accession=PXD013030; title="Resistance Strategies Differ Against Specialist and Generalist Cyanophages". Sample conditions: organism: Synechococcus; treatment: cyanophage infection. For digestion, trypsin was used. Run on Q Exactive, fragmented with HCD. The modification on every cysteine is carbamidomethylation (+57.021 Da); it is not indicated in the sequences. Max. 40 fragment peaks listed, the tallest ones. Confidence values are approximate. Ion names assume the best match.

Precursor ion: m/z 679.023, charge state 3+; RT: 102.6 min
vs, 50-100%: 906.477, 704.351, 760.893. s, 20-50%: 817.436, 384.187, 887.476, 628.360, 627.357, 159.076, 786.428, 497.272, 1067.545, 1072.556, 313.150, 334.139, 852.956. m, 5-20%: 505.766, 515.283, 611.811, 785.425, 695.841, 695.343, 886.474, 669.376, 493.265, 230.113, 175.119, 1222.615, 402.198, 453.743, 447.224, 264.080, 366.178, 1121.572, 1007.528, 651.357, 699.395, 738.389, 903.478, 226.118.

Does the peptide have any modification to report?
The answer is no.

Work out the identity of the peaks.
175.119 y1+, 651.357 y6+, 738.389 y7+, 906.477 y9+, 453.743 y9++, 1007.528 y10+, 1121.572 y11+, 1222.615 y12+, 611.811 y12++, 704.351 y14++, 760.893 y15++, 817.436 y16++, 852.956 y17++, 903.478 y18++, 159.076 b2+, 230.113 b3+, 402.198 b5+, 515.283 b6+, 628.360 b7+, 695.343 y14-H2O++, 695.841 y14-NH3++, 313.150 b4-H2O+, 384.187 b5-H2O+, 497.272 b6-H2O+

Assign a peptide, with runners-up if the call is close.
#1 SAATALIGQTNTPASGGAKYR, confident, 99%